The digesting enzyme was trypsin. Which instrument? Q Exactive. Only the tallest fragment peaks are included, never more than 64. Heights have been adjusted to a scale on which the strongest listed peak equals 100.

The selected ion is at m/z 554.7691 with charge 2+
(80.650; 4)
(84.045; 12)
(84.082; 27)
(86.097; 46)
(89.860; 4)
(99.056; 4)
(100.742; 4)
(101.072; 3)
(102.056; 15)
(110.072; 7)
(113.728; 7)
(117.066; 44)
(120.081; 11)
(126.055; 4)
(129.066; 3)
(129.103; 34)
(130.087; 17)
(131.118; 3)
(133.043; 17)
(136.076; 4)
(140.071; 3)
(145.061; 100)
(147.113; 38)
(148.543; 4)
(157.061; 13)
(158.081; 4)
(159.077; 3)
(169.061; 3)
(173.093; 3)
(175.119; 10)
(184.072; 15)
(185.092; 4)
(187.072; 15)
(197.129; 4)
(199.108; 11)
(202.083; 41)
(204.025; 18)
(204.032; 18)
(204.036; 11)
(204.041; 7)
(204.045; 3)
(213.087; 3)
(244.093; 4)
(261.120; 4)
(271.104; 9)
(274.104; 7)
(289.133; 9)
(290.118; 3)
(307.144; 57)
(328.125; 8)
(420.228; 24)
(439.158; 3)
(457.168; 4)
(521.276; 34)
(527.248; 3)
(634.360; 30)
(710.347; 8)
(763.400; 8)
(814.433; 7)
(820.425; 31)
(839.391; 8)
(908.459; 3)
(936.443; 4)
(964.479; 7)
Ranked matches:
  SGGSGEITLC[Carbamidomethyl]K (99%)
Modified residues: carbamidomethylation on C10; Elemental formula: C44H77N13O18S; Calculated mass: 1107.5230 Da; Explained intensity: 75%; Bond coverage: 9 of 10; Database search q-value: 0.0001; Measured neutral mass: 1107.524 Da; Stretches of unproven order: S1-G2
Fragment ions:
y1	147.113
y2	307.144
y3	420.228
y4	521.276
y5	634.360
y6	763.400
y7	820.425
y9	964.479
b2	145.061
b3	202.083
y1-H2O	129.103
y1-NH3	130.087
y2-H2O	289.133
y2-NH3	290.118
b3-H2O	184.072
b4-H2O	271.104
b5-H2O	328.125
b6-H2O	457.168
a2	117.066
internal-GE-CO	159.077
internal-GE-H2O	169.061
internal-GE	187.072
internal-SGE	274.104
imm E-H2O	84.045
imm K-NH3	84.082
imm L/I	86.097
imm E	102.056
imm C(cam)	133.043